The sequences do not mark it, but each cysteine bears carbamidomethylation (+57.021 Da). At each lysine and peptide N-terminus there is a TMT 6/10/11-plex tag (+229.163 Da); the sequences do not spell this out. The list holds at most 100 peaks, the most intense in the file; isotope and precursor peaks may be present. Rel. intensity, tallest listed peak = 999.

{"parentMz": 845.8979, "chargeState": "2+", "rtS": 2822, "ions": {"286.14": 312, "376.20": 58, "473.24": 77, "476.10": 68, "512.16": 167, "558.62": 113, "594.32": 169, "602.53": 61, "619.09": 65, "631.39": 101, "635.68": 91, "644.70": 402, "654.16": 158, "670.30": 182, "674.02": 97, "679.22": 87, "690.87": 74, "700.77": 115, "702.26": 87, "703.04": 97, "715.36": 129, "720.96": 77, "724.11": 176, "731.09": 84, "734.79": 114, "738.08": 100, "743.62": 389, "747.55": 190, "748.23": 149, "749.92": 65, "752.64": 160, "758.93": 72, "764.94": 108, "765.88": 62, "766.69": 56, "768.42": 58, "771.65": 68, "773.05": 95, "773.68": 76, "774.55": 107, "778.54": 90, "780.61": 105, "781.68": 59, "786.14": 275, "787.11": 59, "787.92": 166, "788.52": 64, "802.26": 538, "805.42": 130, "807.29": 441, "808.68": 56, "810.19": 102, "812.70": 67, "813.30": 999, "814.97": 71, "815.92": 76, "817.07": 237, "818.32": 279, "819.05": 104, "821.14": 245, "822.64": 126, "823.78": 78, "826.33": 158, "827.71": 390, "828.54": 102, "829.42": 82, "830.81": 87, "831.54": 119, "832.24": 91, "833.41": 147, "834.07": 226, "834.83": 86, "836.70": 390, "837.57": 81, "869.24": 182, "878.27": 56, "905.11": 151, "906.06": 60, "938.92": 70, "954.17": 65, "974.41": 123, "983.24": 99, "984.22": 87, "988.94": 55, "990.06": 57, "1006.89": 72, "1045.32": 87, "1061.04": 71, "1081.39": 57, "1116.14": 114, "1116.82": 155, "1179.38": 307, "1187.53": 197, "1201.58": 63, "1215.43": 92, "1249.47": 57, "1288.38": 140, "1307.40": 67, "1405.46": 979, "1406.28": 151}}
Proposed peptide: ASQAQAT(ph)PDPEPGL
Probability: 0.90
Close rivals: none found
Chemical formula: C66[13C]4H113N17[15N]O28P
Theoretical neutral mass: 1689.7814 Da
Precursor error: -0.1 ppm
Intensity explained: 27%
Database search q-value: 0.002
Protein: Golgi reassembly-stacking protein 1 (Gorasp1, Q91X51)
Protein positions: 433-446
Species: Mus musculus
Observed mass: 1689.781 Da
Ion assignments:
286.14 → y3
512.16 → y5
724.11 → y7
905.11 → y8
715.36 → b5
786.14 → b6
1179.38 → b9
1405.46 → b11
807.29 → y8-H3PO4
878.27 → y9-H3PO4
768.42 → b6-H2O
869.24 → b7-H3PO4
1081.39 → b9-H3PO4
1307.40 → b11-H3PO4
836.70 → precursor-H2O++
787.11 → b6 M+1
906.06 → y8 M+1
1406.28 → b11 M+1

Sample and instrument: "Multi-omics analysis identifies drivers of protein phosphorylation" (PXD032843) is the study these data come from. Source species: Mus musculus. The proteins were cleaved with trypsin. The fragments were produced by CID. Low-resolution MS/MS; allow 0.5 m/z on fragment masses.